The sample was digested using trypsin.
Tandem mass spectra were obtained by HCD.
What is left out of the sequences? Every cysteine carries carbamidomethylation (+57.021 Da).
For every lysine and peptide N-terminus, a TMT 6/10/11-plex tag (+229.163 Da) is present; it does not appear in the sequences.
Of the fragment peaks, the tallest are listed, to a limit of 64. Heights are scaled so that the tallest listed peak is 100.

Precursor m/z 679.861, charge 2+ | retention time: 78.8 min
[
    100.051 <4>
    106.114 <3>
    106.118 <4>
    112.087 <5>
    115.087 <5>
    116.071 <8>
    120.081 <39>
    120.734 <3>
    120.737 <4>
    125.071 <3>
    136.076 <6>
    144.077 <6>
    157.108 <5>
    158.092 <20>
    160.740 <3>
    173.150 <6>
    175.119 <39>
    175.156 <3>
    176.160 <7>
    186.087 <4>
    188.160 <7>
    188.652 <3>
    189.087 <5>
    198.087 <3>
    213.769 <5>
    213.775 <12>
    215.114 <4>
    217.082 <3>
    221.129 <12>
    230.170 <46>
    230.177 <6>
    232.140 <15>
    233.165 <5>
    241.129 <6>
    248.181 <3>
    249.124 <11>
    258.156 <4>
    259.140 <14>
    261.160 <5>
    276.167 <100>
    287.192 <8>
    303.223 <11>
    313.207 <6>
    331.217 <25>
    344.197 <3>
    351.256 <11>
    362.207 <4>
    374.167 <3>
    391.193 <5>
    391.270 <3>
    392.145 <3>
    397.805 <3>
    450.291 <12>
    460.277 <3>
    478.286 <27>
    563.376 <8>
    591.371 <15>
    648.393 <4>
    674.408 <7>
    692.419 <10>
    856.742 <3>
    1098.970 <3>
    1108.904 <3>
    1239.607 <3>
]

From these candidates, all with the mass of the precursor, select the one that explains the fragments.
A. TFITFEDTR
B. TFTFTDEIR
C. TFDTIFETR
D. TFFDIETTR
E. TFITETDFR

The answer is A.

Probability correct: 99%
Peak assignments: 276.167 y2, 230.170 whole tag, 175.119 y1, 120.081 Imm-F, 478.286 b2, 331.217 b1, 158.092 y1-17, 591.371 b3, 259.140 y2-17, 221.129 internal TF-28, 450.291 a2, 303.223 a1, 249.124 internal TF, 692.419 b4, 563.376 a3, 674.408 b4-18, 189.087 internal DT-28, 233.165 internal FI-28, 112.087 Imm-R-17, 391.193 y3, 157.108 y1-18, 261.160 internal FI, 362.207 internal FIT, 258.156 y2-18, 344.197 internal FIT-18, 217.082 internal DT, 392.145 internal FED, 374.167 y3-17, 460.277 b2-18